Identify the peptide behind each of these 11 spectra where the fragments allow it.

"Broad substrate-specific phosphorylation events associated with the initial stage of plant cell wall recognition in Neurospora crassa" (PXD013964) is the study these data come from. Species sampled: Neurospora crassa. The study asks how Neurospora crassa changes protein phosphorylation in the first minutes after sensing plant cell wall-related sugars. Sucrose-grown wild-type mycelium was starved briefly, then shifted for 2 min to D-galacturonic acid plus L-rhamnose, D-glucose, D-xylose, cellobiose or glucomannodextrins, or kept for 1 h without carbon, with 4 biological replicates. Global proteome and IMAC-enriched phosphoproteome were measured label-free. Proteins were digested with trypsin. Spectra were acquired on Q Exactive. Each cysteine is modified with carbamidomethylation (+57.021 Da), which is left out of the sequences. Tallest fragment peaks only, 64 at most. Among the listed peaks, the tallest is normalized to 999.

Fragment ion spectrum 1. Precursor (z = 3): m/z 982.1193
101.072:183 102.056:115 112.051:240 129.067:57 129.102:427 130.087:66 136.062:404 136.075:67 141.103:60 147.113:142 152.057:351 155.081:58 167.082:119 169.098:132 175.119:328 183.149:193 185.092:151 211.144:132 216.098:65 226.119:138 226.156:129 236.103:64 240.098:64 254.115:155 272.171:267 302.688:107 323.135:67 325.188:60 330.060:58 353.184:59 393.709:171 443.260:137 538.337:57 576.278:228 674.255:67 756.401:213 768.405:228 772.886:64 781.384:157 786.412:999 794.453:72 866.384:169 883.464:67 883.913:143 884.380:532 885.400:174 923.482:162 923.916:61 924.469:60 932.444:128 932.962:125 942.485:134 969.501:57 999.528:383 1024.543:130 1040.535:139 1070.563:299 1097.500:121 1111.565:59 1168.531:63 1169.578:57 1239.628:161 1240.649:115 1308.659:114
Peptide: KPLAQQQETSQS(ph)PSSVAGGVPLS(ph)GTSSR
Confidence: very low, 20%
Other contenders: KPLAQQQETSQS(ph)PSSVAGGVPLSGT(ph)SSR (very low, 15%); KPLAQQQETSQS(ph)PSSVAGGVPLSGTSS(ph)R (very low, 15%); KPLAQQQETSQS(ph)PSSVAGGVPLSGTS(ph)SR (very low, 10%)
Positional isomers that this scan does not fully resolve.
Identified fragments under the best match: 786.41 y8-H3PO4, 884.38 y8, 999.53 y11-H3PO4, 175.12 y1, 1070.56 y12-H3PO4, 576.28 y6-H3PO4, 183.15 internal PL-CO, 101.07 Q immonium, 393.71 y8-H3PO4^2, 866.38 y8-H2O, 923.48 b8, 1239.63 b11, 185.09 internal PS, 942.49 y10-H3PO4, 211.14 internal PL, 1024.54 b9, 226.16 b2, 1097.50 y11, 167.08 internal PS-H2O, 102.06 E immonium, 1308.66 b12-H3PO4, 794.45 b7, 674.26 y6, 216.10 internal SQ, 1168.53 y12, 325.19 b6-NH3^2, 1111.57 b10, 538.34 b5, 129.07 internal AG

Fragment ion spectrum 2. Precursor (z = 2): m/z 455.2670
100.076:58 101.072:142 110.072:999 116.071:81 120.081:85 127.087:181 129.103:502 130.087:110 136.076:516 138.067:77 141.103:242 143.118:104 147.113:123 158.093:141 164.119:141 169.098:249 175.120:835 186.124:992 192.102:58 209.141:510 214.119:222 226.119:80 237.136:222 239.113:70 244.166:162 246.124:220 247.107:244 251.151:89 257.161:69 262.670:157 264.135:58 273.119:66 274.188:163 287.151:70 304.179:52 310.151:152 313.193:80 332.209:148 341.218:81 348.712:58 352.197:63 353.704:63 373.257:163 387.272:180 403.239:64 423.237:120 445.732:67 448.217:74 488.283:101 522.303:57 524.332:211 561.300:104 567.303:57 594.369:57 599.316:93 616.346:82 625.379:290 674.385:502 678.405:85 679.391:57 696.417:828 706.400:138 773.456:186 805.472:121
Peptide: NVATHLVR
Confidence: very high, 99%
Other contenders: nothing close
Modified residues: none; Calculated monoisotopic mass: 908.5192 Da; Share of listed intensity explained: 47%; From protein: Phophatase 2C family protein (NCU01767, F5HHC3)
Identified fragments: 110.07 H immonium, 186.12 a2, 175.12 y1, 696.42 y6, 625.38 y5, 214.12 b2, 524.33 y4, 387.27 y3, 274.19 y2, 262.67 y4^2, 310.15 internal ATH, 158.09 y1-NH3, 423.24 internal ATHL, 251.15 internal HL, 678.41 y6-H2O, 313.19 y5^2, 239.11 internal TH, 257.16 a3, 352.20 internal THL, 348.71 y6^2, 679.39 y6-NH3

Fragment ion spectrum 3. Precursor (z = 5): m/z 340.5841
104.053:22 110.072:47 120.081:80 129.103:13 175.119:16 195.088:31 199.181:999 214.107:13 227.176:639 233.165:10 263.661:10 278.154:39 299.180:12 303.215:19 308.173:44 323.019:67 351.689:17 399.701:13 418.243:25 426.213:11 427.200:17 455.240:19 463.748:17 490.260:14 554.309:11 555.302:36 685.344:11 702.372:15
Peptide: VGHLFMAQLFHDRK
Confidence: high, 90%
Other contenders: nothing close
Modified residues: none; Calculated monoisotopic mass: 1697.8824 Da; Share of listed intensity explained: 16%; From protein: Isocitrate lyase (acu-3, P28299)
Identified fragments: 120.08 F immonium, 110.07 H immonium, 278.15 y4^2, 555.30 y4, 418.24 y3, 104.05 M immonium, 303.22 y2, 351.69 y5^2, 463.75 y7-NH3^2, 702.37 y5, 490.26 b9-H2O^2, 129.10 a2, 685.34 b6, 554.31 b5

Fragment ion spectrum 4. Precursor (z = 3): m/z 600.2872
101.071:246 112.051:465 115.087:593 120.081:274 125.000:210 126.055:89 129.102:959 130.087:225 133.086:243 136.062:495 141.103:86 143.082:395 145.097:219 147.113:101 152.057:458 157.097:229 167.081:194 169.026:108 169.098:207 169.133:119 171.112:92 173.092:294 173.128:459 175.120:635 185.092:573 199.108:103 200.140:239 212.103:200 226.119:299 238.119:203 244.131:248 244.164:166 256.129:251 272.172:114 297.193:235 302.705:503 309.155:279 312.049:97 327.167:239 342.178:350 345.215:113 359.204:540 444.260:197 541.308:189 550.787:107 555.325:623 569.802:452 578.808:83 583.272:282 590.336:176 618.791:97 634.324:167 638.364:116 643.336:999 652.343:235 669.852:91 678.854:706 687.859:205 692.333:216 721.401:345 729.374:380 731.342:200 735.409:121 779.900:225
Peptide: AATTAFSSSRPS(ph)PVPSR
Confidence: high, 85%
Other contenders: AATTAFS(ph)SSRPSPVPSR (very low, 5%)
Positional isomers that this scan does not fully resolve.
Modified residues: phosphorylation on S12; Calculated monoisotopic mass: 1797.8411 Da; Share of listed intensity explained: 50%; From protein: Uncharacterized protein (NCU01729, V5IN99)
Identified fragments under the best match: 643.34 y12-H3PO4^2, 678.85 y13-H3PO4^2, 175.12 y1, 555.33 y5, 115.09 a2, 185.09 internal PS, 359.20 y3, 569.80 y11-H3PO4^2, 143.08 b2, 729.37 y14-H3PO4^2, 342.18 y3-NH3, 721.40 y7-H3PO4, 226.12 b3-H2O, 173.09 internal AT, 120.08 F immonium, 244.13 b3, 327.17 b4-H2O, 157.10 internal PS-CO, 779.90 y15-H3PO4^2, 145.10 internal AT-CO, 692.33 y12^2, 167.08 internal PS-H2O, 618.79 y11^2

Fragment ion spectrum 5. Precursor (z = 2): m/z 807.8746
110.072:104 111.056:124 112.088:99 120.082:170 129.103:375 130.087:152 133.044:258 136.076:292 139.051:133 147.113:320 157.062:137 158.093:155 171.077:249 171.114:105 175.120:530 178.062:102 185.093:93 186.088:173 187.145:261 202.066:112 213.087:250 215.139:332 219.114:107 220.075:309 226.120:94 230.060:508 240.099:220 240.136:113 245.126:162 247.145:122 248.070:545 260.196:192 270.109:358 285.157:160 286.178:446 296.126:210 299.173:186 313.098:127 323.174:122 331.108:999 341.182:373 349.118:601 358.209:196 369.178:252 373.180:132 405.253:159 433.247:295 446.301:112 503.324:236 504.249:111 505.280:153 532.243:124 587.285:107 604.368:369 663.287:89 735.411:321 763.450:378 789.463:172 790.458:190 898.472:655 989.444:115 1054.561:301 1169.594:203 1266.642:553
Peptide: CSTPDGVYMTGSVLK
Confidence: very high, 99%
Other contenders: nothing close
Modified residues: only the fixed ones; Calculated monoisotopic mass: 1613.7429 Da; Share of listed intensity explained: 53%; From protein: Uncharacterized protein (NCU00798, Q7SFT3)
Identified fragments: 331.11 b3-H2O, 898.47 y8, 349.12 b3, 1266.64 y12, 248.07 b2, 230.06 b2-H2O, 129.10 y1-H2O, 604.37 y6, 270.11 internal PDG, 735.41 y7, 147.11 y1, 220.08 a2, 1054.56 y10, 136.08 Y immonium, 133.04 a1, 369.18 internal PDGV, 213.09 internal PD, 503.32 y5, 1169.59 y11, 260.20 y2, 130.09 y1-NH3, 532.24 internal PDGVY, 446.30 y4, 185.09 internal PD-CO

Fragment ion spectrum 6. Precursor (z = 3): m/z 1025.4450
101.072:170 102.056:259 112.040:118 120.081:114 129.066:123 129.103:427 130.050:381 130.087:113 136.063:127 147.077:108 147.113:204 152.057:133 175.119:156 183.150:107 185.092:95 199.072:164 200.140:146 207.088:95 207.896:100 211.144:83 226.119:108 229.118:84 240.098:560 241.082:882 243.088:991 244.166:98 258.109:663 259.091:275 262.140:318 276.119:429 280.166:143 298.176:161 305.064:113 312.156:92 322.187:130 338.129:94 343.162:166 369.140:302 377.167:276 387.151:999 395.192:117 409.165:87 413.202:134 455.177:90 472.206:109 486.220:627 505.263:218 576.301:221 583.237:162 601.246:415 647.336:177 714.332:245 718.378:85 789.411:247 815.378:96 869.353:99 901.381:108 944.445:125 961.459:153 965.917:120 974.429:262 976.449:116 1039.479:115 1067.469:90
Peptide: S(ph)EQVDLTTIPIS(ph)PEGGNTNGDAAAAKDDK
Confidence: low, 50%
Other contenders: SEQVDLT(ph)TIPIS(ph)PEGGNTNGDAAAAKDDK (very low, 10%); SEQVDLTT(ph)IPIS(ph)PEGGNTNGDAAAAKDDK (very low, 10%)
Positional isomers that this scan does not fully resolve.
Identified fragments under the best match: 129.10 y1-H2O, 262.14 y2, 377.17 y3, 102.06 E immonium, 789.41 y8, 576.30 y5, 505.26 y4, 147.11 y1, 647.34 y6, 101.07 Q immonium, 199.07 b2-H3PO4, 961.46 y10, 1039.48 a9, 130.09 y1-NH3, 1067.47 b9, 718.38 y7

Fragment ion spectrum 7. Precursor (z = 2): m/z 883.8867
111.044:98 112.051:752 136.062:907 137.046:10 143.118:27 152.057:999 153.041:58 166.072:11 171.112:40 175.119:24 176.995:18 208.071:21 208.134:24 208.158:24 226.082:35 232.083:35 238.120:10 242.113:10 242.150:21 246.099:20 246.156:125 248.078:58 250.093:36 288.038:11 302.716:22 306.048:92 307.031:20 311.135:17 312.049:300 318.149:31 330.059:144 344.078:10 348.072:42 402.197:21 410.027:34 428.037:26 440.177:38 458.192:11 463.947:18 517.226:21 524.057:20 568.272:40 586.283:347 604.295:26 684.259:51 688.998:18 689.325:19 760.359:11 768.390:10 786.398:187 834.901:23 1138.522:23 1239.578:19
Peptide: AVASTTGPSHAAS(ph)TSDAR
Confidence: low, 50%
Other contenders: AVASTTGPSHAAST(ph)SDAR (very low, 25%); AVASTTGPSHAASTS(ph)DAR (very low, 10%)
Positional isomers that this scan does not fully resolve.
From protein: General negative regulator of transcription subunit 1 (NCU04766, Q7S687)
Identified fragments under the best match: 246.16 y2, 171.11 b2, 143.12 a2, 175.12 y1, 834.90 prec-H3PO4^2, 1138.52 y12-H3PO4, 242.15 b3, 1239.58 y13-H3PO4, 689.33 y7-H3PO4, 760.36 y8-H3PO4

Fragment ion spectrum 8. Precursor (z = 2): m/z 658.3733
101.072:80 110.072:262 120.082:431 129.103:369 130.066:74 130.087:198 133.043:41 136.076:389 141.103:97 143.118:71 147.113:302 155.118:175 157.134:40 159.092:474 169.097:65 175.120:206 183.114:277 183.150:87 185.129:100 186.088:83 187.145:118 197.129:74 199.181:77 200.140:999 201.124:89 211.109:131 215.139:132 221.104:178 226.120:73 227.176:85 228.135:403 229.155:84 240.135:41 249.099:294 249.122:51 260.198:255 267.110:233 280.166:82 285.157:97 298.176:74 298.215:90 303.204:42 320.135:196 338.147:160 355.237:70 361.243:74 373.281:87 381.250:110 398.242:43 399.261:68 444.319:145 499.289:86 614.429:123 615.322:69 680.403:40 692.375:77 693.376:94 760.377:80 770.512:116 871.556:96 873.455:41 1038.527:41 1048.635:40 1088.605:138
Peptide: NLGCTGVAVAILK
Confidence: very high, 99%
Other contenders: nothing close
Modified residues: only the fixed ones; Calculated monoisotopic mass: 1314.7330 Da; Share of listed intensity explained: 39%; From protein: phosphoserine transaminase (ser-7, Q7RWH9)
Identified fragments: 200.14 a2, 228.14 b2, 129.10 y1-H2O, 147.11 y1, 260.20 y2, 130.09 y1-NH3, 444.32 y4, 1088.61 y11, 211.11 b2-NH3, 614.43 y6, 770.51 y8, 285.16 b3, 871.56 y9, 298.22 internal AIL, 373.28 y3, 355.24 internal AVAI, 133.04 C(cam) immonium, 1038.53 b11-H2O

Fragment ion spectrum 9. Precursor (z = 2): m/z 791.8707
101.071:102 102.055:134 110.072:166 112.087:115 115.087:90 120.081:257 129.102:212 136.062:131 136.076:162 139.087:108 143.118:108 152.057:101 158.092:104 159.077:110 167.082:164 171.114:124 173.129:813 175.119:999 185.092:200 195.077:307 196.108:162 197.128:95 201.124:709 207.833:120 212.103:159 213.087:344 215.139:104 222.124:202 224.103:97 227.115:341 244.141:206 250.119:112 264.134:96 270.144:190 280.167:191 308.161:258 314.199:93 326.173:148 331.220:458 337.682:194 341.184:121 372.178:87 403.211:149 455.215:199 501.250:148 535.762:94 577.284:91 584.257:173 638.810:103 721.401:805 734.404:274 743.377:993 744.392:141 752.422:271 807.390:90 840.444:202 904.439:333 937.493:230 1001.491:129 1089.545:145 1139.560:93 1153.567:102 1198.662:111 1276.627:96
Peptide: SLLTS(ph)PPSGM(ox)LPMR
Confidence: high, 90%
Other contenders: SLLT(ph)SPPSGM(ox)LPMR (very low, 5%)
Positional isomers that this scan does not fully resolve.
Modified residues: phosphorylation on S5 and oxidation on M10; Calculated monoisotopic mass: 1581.7296 Da; Share of listed intensity explained: 29%; From protein: PUM-HD domain-containing protein (NCU16560, V5IR29)
Identified fragments under the best match: 175.12 y1, 173.13 a2, 201.12 b2, 904.44 y8, 937.49 y9-CH4SO, 840.44 y8-CH4SO, 403.21 y3, 501.25 y9^2, 1001.49 y9, 112.09 R-NH3 immonium, 158.09 y1-NH3, 535.76 y10-H3PO4^2, 807.39 y7

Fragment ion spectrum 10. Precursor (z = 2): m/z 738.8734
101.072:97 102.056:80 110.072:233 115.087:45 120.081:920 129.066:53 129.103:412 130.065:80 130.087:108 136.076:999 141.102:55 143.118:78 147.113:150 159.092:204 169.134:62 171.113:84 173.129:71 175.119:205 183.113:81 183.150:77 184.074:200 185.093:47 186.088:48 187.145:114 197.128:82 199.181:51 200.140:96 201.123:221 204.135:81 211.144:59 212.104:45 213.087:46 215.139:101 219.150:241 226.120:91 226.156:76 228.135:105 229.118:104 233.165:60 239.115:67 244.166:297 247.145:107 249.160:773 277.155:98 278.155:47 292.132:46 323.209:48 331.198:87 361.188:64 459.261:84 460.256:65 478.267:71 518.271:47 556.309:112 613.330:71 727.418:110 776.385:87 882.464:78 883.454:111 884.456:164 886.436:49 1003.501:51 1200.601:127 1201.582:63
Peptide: YIGSSSGFSIFSPK
Confidence: high, 90%
Other contenders: nothing close
Modified residues: none; Calculated monoisotopic mass: 1475.7296 Da; Share of listed intensity explained: 54%; From protein: Fungal specific transcription factor domain-containing protein (NCU01478, Q7RXV3)
Identified fragments: 136.08 Y immonium, 120.08 F immonium, 249.16 a2, 129.10 y1-H2O, 244.17 y2, 201.12 internal SI, 147.11 y1, 1200.60 y12, 130.09 y1-NH3, 277.16 b2, 331.20 y3, 171.11 internal IG, 183.11 internal SI-H2O, 143.12 internal IG-CO, 226.16 y2-H2O, 478.27 y4, 173.13 internal SI-CO, 460.26 y4-H2O, 185.09 internal SP, 292.13 internal SGF

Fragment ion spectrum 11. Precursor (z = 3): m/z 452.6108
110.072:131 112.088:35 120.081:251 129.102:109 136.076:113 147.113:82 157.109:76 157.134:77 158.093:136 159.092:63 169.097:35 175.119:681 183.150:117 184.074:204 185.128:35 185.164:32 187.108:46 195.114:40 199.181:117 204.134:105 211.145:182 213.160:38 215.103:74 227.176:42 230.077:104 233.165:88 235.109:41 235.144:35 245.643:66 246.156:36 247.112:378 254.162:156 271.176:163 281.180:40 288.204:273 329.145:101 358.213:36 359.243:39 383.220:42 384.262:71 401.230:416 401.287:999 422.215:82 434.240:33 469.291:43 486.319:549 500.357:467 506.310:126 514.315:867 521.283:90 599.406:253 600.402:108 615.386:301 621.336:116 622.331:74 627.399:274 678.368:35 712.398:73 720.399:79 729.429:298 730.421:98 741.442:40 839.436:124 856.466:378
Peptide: RPFLLNDVLLR
Confidence: very high, 99%
Other contenders: nothing close
Modified residues: none; Calculated monoisotopic mass: 1354.8085 Da; Share of listed intensity explained: 73%; From protein: Pre-mRNA-splicing factor syf1 (msp-41, Q7SAK5)
Identified fragments: 401.29 y3, 514.32 b4, 175.12 y1, 486.32 a4, 500.36 y4, 401.23 b3, 856.47 b7, 615.39 y5, 729.43 y6, 627.40 b5, 288.20 y2, 599.41 a5, 120.08 F immonium, 271.18 y2-NH3, 254.16 b2, 158.09 y1-NH3, 839.44 b7-NH3, 199.18 internal LL-CO, 230.08 internal ND, 329.15 internal NDV, 157.11 y1-H2O, 215.10 internal DV, 712.40 y6-NH3, 384.26 y3-NH3, 187.11 internal DV-CO, 469.29 y8-H2O^2, 227.18 internal LL, 383.22 b3-H2O, 741.44 b6, 213.16 internal VL, 358.21 internal PFL, 112.09 R-NH3 immonium, 185.16 internal VL-CO